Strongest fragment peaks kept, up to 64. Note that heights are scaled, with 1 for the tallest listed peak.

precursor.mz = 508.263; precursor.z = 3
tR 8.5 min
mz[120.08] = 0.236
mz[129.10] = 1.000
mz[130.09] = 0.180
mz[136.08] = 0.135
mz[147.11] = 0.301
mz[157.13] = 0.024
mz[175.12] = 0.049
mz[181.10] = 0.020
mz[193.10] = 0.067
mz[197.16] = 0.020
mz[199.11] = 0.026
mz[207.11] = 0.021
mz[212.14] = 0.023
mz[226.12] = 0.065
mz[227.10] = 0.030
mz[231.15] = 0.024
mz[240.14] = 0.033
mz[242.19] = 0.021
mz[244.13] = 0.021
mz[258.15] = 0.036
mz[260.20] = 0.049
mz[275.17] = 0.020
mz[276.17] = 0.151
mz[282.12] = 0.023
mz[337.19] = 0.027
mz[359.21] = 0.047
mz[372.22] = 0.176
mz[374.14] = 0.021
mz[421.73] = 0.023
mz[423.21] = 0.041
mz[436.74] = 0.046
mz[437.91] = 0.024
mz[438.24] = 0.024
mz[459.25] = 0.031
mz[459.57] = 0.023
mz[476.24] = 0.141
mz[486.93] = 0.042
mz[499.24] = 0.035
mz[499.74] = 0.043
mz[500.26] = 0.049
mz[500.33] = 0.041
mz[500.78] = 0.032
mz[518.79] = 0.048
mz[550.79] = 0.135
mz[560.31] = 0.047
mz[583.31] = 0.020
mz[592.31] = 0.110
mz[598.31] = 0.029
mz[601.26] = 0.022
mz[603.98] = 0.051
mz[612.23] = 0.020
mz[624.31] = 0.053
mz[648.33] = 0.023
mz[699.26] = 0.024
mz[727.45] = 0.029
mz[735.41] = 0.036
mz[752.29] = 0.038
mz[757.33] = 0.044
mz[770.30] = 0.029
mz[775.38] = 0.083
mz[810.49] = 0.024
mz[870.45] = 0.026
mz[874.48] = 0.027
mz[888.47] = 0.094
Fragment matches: [(120.08, "Imm-F"), (129.10, "y1-H2O"), (130.09, "y1-NH3"), (147.11, "y1"), (258.15, "y2-NH3"), (275.17, "y2"), (276.17, "b2"), (359.21, "b3-CH4SO"), (372.22, "y3"), (374.14, "int(M[+15.9949]PE)"), (423.21, "b3"), (486.93, "p-CH4SO^3+"), (518.79, "y9-CH4SO^2+"), (550.79, "y9^2+"), (592.31, "y10-CH4SO^2+"), (601.26, "int(PEM[+15.9949]NI)"), (624.31, "y10^2+"), (727.45, "y6"), (810.49, "y7-CH4SO"), (874.48, "y7")]
Proposed peptide: FKM[+15.9949]PEM[+15.9949]NIKPQK
Confidence: high
Other possibilities: nothing close
Calculated monoisotopic mass: 1521.7684 Da
Matched intensity: 61%
Measured neutral mass: 1521.767 Da
Residues whose order the peaks leave open: F1-K2, P4-E5, N7-K9

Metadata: Single run from the rat cardiomyoblast cell line H9c2, labelled GA. Digestion protease: trypsin. How were the ions fragmented? By HCD.